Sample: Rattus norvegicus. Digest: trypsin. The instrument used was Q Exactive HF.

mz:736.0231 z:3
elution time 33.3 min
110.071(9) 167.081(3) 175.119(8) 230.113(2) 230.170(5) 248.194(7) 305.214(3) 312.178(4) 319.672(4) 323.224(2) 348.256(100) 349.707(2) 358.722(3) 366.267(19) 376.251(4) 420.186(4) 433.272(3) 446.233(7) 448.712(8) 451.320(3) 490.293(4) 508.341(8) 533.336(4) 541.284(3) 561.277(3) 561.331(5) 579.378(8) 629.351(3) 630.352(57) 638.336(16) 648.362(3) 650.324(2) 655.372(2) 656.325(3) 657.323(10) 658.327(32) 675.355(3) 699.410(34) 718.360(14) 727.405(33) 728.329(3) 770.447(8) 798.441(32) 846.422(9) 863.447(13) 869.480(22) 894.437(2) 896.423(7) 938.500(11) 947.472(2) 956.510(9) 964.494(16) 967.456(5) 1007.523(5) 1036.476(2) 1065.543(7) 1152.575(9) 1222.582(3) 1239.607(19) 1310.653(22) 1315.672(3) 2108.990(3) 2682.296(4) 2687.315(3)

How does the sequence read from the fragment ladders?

Precursor at m/z 736.0231 and 3+, hence neutral mass 2205.047 Da.

We read the y series from the C-terminus, starting from water plus a proton (19.018):
y1 175.119: +156.101 = R
y2 312.178: +137.059 = H
y4 541.284: +229.106 = a gap consistent with Q + T
y5 638.336: +97.052 = P
y7 863.447: +225.111 = a gap consistent with P + Q
y8 964.494: +101.047 = T
y9 1065.543: +101.049 = T
y10 1152.575: +87.032 = S
y11 1239.607: +87.032 = S
y12 1310.653: +71.046 = A
Difference between MH+ and the last y ion: 895.40 = an unresolved gap

The b series goes from the N-terminus, and its starting value is a proton (1.007):
b1 376.251: +375.244 = A with the terminal +304.21
b2 433.272: +57.021 = G
b3 490.293: +57.021 = G
b4 561.331: +71.038 = A
b5 728.329: +166.998 = S(+79.97)
b7 896.423: +168.094 = a gap consistent with A + P
b8 967.456: +71.033 = A

That gives (+304.21)-AGGAS(+79.97)(168.094 Da)ASSTT(225.111 Da)P(229.106 Da)HR; these steps do not settle the rest.

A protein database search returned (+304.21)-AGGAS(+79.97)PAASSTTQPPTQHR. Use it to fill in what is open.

PA accounts for the 168.094 gap (calc. 168.090).
QP accounts for the 225.111 gap (calc. 225.111).
TQ accounts for the 229.106 gap (calc. 229.106).
The whole peptide comes to 2205.050 Da, against 2205.047 measured.

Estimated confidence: confident, 99%
Fragment assignments:
immonium H: 110.071
y1: 175.119
int. TQ: 230.113
tag ion: 305.214
y2: 312.178
y5^2: 319.672
a1: 348.256
b1: 376.251
b2: 433.272
b3: 490.293
a4: 533.336
y4: 541.284
int. PPTQH: 561.277
b4: 561.331
b5-H3PO4: 630.352
y5: 638.336
y6-NH3: 718.360
b6-H3PO4: 727.405
b5: 728.329
b7-H3PO4: 798.441
y7-NH3: 846.422
y7: 863.447
b8-H3PO4: 869.480
b7: 896.423
y8-NH3: 947.472
b9-H3PO4: 956.510
y8: 964.494
b8: 967.456
b9-H2O: 1036.476
y9: 1065.543
y10: 1152.575
y11-NH3: 1222.582
y11: 1239.607
y12: 1310.653